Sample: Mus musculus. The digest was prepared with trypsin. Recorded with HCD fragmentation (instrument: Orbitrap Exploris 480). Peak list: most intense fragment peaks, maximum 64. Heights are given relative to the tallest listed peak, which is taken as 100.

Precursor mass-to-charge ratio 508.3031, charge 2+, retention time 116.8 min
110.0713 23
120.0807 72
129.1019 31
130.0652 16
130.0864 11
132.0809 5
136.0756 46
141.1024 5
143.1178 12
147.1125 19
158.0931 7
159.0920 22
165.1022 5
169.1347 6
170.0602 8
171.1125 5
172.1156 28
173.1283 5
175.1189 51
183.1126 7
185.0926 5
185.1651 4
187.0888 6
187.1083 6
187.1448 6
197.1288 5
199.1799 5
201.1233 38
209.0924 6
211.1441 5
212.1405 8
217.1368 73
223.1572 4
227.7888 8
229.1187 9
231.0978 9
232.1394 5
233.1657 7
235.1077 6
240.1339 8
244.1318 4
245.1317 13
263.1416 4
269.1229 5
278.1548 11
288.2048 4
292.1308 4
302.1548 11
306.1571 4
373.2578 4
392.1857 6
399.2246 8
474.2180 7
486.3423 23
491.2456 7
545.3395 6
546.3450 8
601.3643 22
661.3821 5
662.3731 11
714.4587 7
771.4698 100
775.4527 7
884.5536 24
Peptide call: MLGLDLVVR (prob. 0.99)
Modifications: none | Calculated monoisotopic mass: 1014.5896 Da | Mass error: +2.0 ppm | Share of listed intensity explained: 38% | Bonds covered: 7 of 8 | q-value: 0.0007 | Protein match: Dedicator of cytokinesis protein 5 (Dock5, B2RY04) | Taxon: Mus musculus | Residues whose order the peaks leave open: none
Assignments:
mz,ion
175.12,y1
373.26,y3
486.34,y4
601.36,y5
714.46,y6
771.47,y7
884.55,y8
245.13,b2
302.15,b3
158.09,y1-NH3
217.14,a2
399.22,internal LGLD